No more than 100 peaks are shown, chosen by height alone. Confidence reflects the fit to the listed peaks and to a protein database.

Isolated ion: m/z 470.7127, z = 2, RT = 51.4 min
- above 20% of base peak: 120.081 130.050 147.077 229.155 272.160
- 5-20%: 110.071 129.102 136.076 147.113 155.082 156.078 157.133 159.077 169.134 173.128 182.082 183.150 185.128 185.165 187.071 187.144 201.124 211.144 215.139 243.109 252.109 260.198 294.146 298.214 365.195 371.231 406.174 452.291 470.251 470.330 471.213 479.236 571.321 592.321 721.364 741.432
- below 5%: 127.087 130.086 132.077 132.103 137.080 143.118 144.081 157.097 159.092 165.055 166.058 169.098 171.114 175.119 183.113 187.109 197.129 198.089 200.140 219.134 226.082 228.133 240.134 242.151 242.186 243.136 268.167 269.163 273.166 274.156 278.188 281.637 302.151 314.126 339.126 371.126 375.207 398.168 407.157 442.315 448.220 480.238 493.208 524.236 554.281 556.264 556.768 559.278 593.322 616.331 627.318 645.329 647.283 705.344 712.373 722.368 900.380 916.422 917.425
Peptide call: NQYSPGFQ
Certainty: 95%
Other contenders: none found
Elemental formula: C42H57N11O14
Share of listed intensity explained: 22%
Backbone bonds with an ion: 5 of 7
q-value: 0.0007
Protein's organism: Danio rerio
Measured neutral mass: 939.411 Da
Peak labels: 120.08 imm(F) | 130.05 y1-NH3 | 136.08 imm(Y) | 137.08 imm(Y) iso1 | 147.08 y1 | 226.08 b2-NH3 | 243.11 b2 | 294.15 y2 | 302.15 int PGF | 406.17 b3 | 448.22 y4 | 493.21 b4 | 647.28 b6

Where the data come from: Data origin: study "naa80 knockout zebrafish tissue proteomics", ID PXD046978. The sample was sourced from Danio rerio. Recorded for this sample: material: gut; genotype: wild type. Digestion enzyme: trypsin. The instrument in this experiment was Orbitrap Exploris 480; ions were fragmented by HCD.